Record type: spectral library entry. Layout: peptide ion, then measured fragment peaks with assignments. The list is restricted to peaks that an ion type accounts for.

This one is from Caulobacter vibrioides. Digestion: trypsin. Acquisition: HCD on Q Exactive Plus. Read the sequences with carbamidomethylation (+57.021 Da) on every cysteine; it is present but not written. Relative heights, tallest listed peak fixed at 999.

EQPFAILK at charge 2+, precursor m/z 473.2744
<pre>
- 70.066; 663 <immonium P>
- 84.045; 749 <immonium E-H2O>
- 84.081; 105 <immonium K-NH3>
- 86.097; 582 <immonium L/I>
- 101.071; 33 <immonium Q>
- 102.055; 646 <a1>
- 120.081; 103 <immonium F>
- 129.102; 261 <y1-H2O>
- 130.086; 123 <y1-NH3>
- 147.113; 384 <y1>
- 230.113; 34 <a2>
- 240.098; 790 <b2-H2O>
- 241.081; 198 <b2-NH3>
- 242.187; 38 <y2-H2O>
- 258.108; 225 <b2>
- 260.197; 348 <y2>
- 316.165; 881 <int. PFA>
- 332.196; 78 <int. FAI>
- 344.723; 548 <y6(2+)>
- 373.281; 181 <y3>
- 429.250; 661 <int. PFAI>
- 444.319; 283 <y4>
- 484.221; 26 <b4-H2O>
- 542.335; 139 <int. PFAIL>
- 591.391; 203 <y5>
- 688.439; 999 <y6>
</pre>
Posterior probability: 99%

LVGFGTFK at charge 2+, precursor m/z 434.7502
<pre>
- 72.082; 422 <immonium V>
- 84.082; 24 <immonium K-NH3>
- 86.097; 999 <immonium L/I>
- 120.081; 108 <immonium F>
- 129.102; 55 <y1-H2O>
- 147.112; 71 <y1>
- 185.165; 743 <a2>
- 205.097; 23 <int. GF>
- 213.160; 132 <b2>
- 262.118; 15 <int. GFG>
- 276.170; 14 <y2-H2O>
- 294.181; 116 <y2>
- 363.166; 22 <int. GFGT>
- 395.227; 17 <y3>
- 452.248; 61 <y4>
- 599.319; 45 <y5>
- 638.331; 45 <y6-H2O>
- 656.339; 353 <y6>
- 755.409; 89 <y7>
</pre>
Posterior probability: 99%

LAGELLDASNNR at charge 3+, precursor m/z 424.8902
<pre>
- 88.040; 408 <immonium D>
- 102.055; 148 <immonium E>
- 157.133; 440 <a2>
- 175.119; 791 <y1>
- 185.128; 189 <b2>
- 258.108; 163 <int. AGE>
- 300.155; 472 <int. GEL>
- 343.198; 151 <a4>
- 371.192; 566 <b4>
- 403.204; 372 <y3>
- 451.737; 154 <y8(2+)>
- 490.235; 999 <y4>
- 561.270; 779 <y5>
- 658.292; 181 <y6-H2O>
- 676.297; 602 <y6>
</pre>
Posterior probability: 99%

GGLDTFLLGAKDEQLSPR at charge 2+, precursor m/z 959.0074
<pre>
- 175.118; 48 <y1>
- 217.082; 29 <int. DT>
- 228.135; 29 <b3>
- 249.124; 87 <int. TF>
- 255.145; 43 <y2-NH3>
- 272.171; 114 <y2>
- 343.160; 102 <b4>
- 359.202; 81 <y3>
- 362.205; 25 <int. TFL>
- 364.153; 33 <int. DTF>
- 426.200; 34 <b5-H2O>
- 444.209; 103 <b5>
- 472.286; 25 <y4>
- 563.279; 27 <a6>
- 573.262; 144 <b6-H2O>
- 591.277; 175 <b6>
- 607.331; 40 <y11(2+)>
- 659.336; 30 <b13(2+)>
- 663.870; 108 <y12(2+)>
- 676.368; 30 <a7>
- 686.357; 138 <b7-H2O>
- 704.358; 180 <b7>
- 729.390; 209 <y6>
- 737.403; 108 <y13(2+)>
- 787.932; 146 <y14(2+)>
- 799.430; 44 <b8-H2O>
- 844.417; 182 <y7>
- 845.436; 38 <y15(2+)>
- 949.995; 87 <precursor-H2O(2+)>
- 950.499; 118 <precursor-NH3(2+)>
- 972.519; 240 <y8>
- 1043.549; 154 <y9>
- 1100.569; 999 <y10>
- 1188.642; 35 <b12>
- 1213.652; 668 <y11>
- 1326.740; 346 <y12>
- 1473.807; 126 <y13>
</pre>
Posterior probability: 99%